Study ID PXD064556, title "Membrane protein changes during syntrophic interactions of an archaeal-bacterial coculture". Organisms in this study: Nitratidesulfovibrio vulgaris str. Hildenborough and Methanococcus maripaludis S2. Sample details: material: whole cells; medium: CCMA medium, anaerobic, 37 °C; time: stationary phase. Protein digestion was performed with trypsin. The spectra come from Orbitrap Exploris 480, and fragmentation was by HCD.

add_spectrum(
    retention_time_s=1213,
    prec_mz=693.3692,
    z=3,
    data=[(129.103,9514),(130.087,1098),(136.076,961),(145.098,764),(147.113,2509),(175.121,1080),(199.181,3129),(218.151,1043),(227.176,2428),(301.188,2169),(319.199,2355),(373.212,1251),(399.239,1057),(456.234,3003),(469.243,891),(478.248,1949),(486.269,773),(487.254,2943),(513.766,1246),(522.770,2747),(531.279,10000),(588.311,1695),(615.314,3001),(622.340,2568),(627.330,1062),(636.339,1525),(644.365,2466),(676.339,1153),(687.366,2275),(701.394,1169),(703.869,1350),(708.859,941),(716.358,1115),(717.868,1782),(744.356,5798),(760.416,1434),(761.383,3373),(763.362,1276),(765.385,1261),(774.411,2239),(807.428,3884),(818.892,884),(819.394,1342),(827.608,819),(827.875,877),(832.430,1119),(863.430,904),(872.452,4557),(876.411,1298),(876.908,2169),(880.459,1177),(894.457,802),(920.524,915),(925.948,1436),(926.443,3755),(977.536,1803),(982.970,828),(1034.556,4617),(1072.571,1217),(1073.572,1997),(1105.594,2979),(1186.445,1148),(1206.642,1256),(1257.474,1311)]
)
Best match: RLESEEKTAGGLYIPDTAK (prob. 0.99)
Mods: none | Mass error: +8.0 ppm | Backbone bonds with an ion: 14 of 18 | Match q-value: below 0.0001 | Source protein: Co-chaperonin GroES (groES, Q72AL5) | Position in protein: 14-32 | Precursor neutral mass: 2077.086 Da | Residues the ladder does not order: R1-E3, G11-L12, P15-D16
Peak assignments: y1-H2O = 129.103, y1-NH3 = 130.087, imm(Y) = 136.076, y1 = 147.113, y2 = 218.151, y3-H2O = 301.188, y3 = 319.199, b3 = 399.239, b4-NH3 = 469.243, b8-H2O++ = 478.248, b4 = 486.269, b8++ = 487.254, b9-H2O++ = 513.766, b9++ = 522.770, y5 = 531.279, b5 = 615.314, b12++ = 636.339, y6 = 644.365, precursor-H2O+++ = 687.366, b13-H2O++ = 708.859, a6 = 716.358, b13++ = 717.868, b6 = 744.356, b14++ = 774.411, y7 = 807.428, b7 = 872.452, b16++ = 880.459, y9 = 977.536, y10 = 1034.556, y11 = 1105.594, y12 = 1206.642